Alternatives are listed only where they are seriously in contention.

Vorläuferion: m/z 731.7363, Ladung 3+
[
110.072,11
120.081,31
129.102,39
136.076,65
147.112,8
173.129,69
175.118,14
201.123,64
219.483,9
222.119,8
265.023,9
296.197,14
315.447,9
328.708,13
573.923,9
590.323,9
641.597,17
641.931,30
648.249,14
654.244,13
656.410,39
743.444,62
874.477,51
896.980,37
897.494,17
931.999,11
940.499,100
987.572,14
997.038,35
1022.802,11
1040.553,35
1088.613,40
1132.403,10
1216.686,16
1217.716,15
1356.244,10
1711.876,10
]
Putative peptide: LSISGEYNLKTLMSPLGITR (prob. 99%)
Modifications: none; Error: -0.2 ppm; Intensity explained: 70%; Residues whose order the peaks leave open: G5-L9, P15-T19
Peak labels: 940.499 is y17^2+ | 173.129 is a2 | 136.076 is immonium Y | 201.123 is b2 | 743.444 is y7 | 874.477 is y8 | 1088.613 is y10 | 656.410 is y6 | 896.980 is y16^2+ | 997.038 is y18^2+ | 1040.553 is y19^2+ | 1216.686 is y11 | 296.197 is b3-18 | 987.572 is y9 | 175.118 is y1 | 328.708 is y6^2+ | 931.999 is y17-17^2+

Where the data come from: Derived from Mus musculus. 5 µL CSF denatured in urea/thiourea, reduced with DTT, alkylated with IAA, digested with LysC and trypsin, desalted on C18 StageTips; label-free 270 min nanoLC on 50 cm PepMap C18, Q Exactive top-10 DDA, two technical replicates. Sample details: material: cerebrospinal fluid; time: adult. Digestion of the proteins employed trypsin. Measured on Q Exactive (HCD).